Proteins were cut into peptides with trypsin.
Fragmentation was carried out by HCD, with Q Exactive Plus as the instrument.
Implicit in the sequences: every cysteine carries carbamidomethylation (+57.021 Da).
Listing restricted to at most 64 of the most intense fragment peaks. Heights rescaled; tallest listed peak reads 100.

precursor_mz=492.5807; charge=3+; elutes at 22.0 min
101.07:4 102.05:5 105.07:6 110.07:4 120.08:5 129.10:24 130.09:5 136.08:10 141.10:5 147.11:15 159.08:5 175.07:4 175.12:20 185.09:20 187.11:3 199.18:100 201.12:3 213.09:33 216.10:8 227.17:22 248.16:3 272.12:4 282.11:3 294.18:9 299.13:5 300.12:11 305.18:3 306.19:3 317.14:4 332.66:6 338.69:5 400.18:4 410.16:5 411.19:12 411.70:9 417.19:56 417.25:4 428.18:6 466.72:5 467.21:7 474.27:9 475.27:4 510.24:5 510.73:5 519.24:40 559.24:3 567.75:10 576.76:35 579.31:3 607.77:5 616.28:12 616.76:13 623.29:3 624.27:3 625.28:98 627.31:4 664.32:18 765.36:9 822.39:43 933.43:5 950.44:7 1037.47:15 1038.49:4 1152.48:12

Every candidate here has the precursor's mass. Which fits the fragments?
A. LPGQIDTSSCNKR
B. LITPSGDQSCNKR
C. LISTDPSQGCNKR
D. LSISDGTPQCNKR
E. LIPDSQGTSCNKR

E - LIPDSQGTSCNKR.

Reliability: 0.99
Labelled peaks: 175.12 y1, 417.25 y3, 664.32 y5, 332.66 y5^2, 765.36 y6, 822.39 y7, 411.70 y7^2, 950.44 y8, 1037.47 y9, 519.24 y9^2, 576.76 y10^2, 625.28 y11^2, 417.19 y11^3, 227.17 b2, 466.72 y8-18^2, 467.21 y8-17^2, 510.24 y9-18^2, 510.73 y9-17^2, 567.75 y10-18^2, 616.28 y11-18^2, 616.76 y11-17^2, 199.18 a2, 159.08 internal GT, 185.09 internal PD-28, 213.09 internal PD, 216.10 internal SQ, 282.11 internal PDS-18, 300.12 internal PDS, 428.18 internal PDSQ, 101.07 Imm-Q